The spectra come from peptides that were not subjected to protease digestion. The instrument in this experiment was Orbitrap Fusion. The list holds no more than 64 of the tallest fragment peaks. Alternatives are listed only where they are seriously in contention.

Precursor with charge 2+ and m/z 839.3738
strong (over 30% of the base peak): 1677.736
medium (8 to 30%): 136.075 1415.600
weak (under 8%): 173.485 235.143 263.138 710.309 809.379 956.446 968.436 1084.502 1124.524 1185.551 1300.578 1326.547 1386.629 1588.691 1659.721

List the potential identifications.
YVDDTQFVRFDSDA [0.99]

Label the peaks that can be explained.
imm. Y 136.075
a2 235.143
b2 263.138
y6 710.309
y7 809.379
y8 956.446
b8 968.436
y9 1084.502
y10 1185.551
y11 1300.578
b11 1386.629
y12 1415.600
b13 1588.691
prec 1677.736

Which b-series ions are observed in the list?
b2, b8, b11 and b13.

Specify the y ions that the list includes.
y6, y7, y8, y9, y10, y11 and y12.